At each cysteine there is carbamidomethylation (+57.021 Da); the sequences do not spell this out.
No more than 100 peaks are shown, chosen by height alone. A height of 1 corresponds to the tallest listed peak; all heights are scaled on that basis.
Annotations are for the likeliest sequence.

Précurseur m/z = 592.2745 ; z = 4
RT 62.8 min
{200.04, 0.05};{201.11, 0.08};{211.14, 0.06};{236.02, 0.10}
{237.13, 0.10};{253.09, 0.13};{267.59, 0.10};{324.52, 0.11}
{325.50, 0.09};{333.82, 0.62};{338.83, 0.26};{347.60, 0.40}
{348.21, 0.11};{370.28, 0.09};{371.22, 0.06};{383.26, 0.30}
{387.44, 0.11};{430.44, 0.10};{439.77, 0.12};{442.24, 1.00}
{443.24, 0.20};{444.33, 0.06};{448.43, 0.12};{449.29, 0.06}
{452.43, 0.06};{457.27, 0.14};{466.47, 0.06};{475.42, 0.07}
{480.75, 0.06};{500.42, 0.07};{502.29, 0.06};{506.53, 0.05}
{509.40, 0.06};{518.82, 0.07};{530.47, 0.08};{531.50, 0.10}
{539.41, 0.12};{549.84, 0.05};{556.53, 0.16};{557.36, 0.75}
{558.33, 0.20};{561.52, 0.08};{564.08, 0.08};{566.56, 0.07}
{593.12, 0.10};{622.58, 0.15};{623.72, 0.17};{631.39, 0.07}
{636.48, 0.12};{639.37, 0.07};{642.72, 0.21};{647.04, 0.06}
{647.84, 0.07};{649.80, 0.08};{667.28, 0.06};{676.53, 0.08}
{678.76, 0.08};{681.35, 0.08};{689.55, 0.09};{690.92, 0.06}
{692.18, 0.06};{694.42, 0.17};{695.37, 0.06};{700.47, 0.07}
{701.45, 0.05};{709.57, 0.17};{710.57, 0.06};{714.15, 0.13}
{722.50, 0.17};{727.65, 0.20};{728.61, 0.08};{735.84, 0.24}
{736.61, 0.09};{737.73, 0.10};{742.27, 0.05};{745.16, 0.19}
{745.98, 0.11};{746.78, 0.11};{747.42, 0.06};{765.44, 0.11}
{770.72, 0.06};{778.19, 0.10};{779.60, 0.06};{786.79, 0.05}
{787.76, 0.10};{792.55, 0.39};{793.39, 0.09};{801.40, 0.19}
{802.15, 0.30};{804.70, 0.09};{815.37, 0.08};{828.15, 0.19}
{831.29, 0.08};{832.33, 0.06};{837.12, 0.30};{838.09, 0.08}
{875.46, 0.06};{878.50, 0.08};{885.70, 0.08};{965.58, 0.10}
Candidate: none found
Precursor neutral mass: 2365.069 Da

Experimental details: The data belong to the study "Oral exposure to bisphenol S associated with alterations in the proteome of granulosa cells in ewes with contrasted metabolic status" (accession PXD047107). The sample was sourced from Ovis aries. Proteins were cut into peptides with trypsin. The mass spectrometer was LTQ Orbitrap Velos. Low-resolution MS/MS; allow 0.5 m/z on fragment masses.